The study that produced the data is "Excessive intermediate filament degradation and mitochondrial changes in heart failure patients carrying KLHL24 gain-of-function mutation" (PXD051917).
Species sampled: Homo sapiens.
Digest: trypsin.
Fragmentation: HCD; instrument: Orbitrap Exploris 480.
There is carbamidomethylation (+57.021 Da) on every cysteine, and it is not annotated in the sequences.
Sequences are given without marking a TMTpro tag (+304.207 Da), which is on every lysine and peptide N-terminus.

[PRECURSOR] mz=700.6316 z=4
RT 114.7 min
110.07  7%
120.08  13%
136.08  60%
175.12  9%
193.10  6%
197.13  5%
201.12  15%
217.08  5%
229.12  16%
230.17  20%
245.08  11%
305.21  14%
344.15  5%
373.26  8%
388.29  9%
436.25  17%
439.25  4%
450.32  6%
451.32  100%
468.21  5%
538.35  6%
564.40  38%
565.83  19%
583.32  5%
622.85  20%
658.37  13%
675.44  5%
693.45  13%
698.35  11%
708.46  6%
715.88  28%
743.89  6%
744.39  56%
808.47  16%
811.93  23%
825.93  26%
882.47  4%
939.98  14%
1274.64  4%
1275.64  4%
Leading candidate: MFDKNADGYIDLDELK
Reliability: firm
Modified residues: only the fixed ones
Chemical formula: C107[13C]21H202N22[15N]6O38S
Theoretical neutral mass: 2798.4982 Da
Precursor mass error: -0.3 ppm
Matched intensity: 80%
Bond coverage: 15 of 15
Protein match: Troponin C, slow skeletal and cardiac muscles (TNNC1, P63316)
Fragment ions: 451.32 = y1, 564.40 = y2, 693.45 = y3, 808.47 = y4, 436.25 = b1, 583.32 = b2, 698.35 = b3, 565.83 = b4++, 622.85 = b5++, 658.37 = b6++, 715.88 = b7++, 744.39 = b8++, 825.93 = b9++, 882.47 = b10++, 939.98 = b11++, 675.44 = y3-H2O, 201.12 = internal ID-CO, 217.08 = internal DE-CO, 229.12 = internal ID, 245.08 = internal DE, 344.15 = internal DLD, 120.08 = Imm-F, 136.08 = Imm-Y, 305.21 = tag ion